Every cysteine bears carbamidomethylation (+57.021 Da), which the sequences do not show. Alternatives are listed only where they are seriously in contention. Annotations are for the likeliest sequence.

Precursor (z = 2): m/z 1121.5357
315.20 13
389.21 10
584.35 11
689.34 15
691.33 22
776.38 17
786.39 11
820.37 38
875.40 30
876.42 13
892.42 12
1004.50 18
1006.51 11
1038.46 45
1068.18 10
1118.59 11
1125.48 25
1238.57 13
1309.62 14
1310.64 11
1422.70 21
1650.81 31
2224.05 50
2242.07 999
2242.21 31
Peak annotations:
y3 389.21
y5 689.34
b6 691.33
y13²⁺ 776.38
b7 820.37
y7 875.40
b9 1004.50
y8 1038.46
y9 1125.48
y10 1238.57
y11 1309.62
y12 1422.70
y14 1650.81
prec 2242.07
Matches:
1. FLTDDVELALSYGEYHDVR (very strong)
Modified residues: none
Chemical formula: C101H148N24O34
Theoretical neutral mass: 2241.0590 Da
Mass error: -0.9 ppm
Intensity explained: 88%
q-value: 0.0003
Observed mass: 2241.057 Da

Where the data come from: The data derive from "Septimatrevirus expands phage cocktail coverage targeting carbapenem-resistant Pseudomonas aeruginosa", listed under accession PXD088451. The digestion used trypsin. The data come from timsTOF HT.